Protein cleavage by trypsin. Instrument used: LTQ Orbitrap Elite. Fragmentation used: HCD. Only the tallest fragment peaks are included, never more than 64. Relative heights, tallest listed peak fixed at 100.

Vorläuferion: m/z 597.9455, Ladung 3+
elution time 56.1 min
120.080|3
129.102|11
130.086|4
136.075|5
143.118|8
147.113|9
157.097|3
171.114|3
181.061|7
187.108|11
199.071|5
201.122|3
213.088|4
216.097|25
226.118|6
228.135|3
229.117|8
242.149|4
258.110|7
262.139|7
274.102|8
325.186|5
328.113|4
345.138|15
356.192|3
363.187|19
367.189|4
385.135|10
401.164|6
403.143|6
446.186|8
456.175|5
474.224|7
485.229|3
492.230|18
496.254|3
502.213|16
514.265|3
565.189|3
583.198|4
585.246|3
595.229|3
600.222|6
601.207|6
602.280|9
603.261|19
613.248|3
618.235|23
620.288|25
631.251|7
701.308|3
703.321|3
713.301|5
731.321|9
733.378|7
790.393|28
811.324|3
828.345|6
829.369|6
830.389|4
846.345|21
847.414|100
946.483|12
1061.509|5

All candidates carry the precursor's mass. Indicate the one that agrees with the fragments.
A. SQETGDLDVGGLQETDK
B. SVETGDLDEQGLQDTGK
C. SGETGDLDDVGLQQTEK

Best fit: A
The b and y ions that match come to 17 for A, 3 for B and 2 for C.

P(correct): 0.99
Marked peaks: 129.102: y1-H2O; 130.086: y1-NH3; 143.118: internal GL-CO; 147.113: y1; 157.097: internal VG; 171.114: internal GL; 199.071: b2-NH3; 201.122: internal DL-CO; 216.097: b2; 228.135: internal GGL; 229.117: internal DL; 242.149: internal LQ; 258.110: internal QE; 262.139: y2; 274.102: internal TGD; 328.113: b3-NH3; 345.138: b3; 356.192: internal GGLQ; 363.187: y3; 367.189: y6²⁺; 401.164: internal GDLD; 403.143: internal ETGD; 446.186: b4; 492.230: y4; 600.222: b6-H2O; 601.207: b6-NH3; 602.280: y5-H2O; 603.261: y5-NH3; 618.235: b6; 620.288: y5; 703.321: a7; 731.321: b7; 733.378: y6; 790.393: y7; 830.389: y8-NH3; 846.345: b8; 847.414: y8; 946.483: y9; 1061.509: y10